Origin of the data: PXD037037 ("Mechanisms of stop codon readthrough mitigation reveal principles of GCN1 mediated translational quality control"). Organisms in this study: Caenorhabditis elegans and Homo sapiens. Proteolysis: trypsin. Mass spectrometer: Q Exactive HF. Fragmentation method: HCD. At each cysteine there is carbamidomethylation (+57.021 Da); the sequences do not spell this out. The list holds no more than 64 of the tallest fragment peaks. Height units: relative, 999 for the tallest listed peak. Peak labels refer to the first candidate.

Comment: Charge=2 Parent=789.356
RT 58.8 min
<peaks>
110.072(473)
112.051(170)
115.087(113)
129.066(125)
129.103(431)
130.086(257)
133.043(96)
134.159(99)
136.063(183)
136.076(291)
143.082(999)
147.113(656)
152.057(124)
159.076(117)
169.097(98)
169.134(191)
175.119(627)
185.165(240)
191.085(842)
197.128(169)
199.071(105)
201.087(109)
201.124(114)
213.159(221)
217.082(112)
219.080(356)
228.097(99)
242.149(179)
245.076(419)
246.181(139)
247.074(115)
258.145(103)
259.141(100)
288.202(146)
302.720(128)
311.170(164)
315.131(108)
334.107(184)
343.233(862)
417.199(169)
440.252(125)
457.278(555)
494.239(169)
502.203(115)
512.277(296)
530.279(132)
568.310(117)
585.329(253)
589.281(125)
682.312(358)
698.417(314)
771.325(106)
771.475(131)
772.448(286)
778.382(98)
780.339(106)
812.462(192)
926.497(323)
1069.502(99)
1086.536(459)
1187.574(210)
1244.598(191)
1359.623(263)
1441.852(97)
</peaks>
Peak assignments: 129.103 [y1-H2O], 130.086 [y1-NH3], 133.043 [C(cam) immonium], 147.113 [y1], 159.076 [int. GT], 169.134 [int. PV-CO], 191.085 [a2], 197.128 [int. PV], 219.080 [b2], 242.149 [int. LQ], 246.181 [y2], 247.074 [int. MD], 311.170 [int. NPV], 334.107 [b3], 343.233 [y3], 440.252 [y4-NH3], 457.278 [y4], 568.310 [y5-NH3], 585.329 [y5], 698.417 [y6], 780.339 [p-H2O²⁺], 812.462 [y7], 926.497 [y8], 1069.502 [y9-NH3], 1086.536 [y9], 1187.574 [y10], 1244.598 [y11], 1359.623 [y12]
Call: SMDGTCNNLQNPVK
Confidence: 0.99
Modifications: only the fixed ones | Calculated mass: 1576.6974 Da | Cleavages seen: 12 of 13 | Protein match: Peroxidase skpo-1 (skpo-1, Q20616) | Measured neutral mass: 1576.697 Da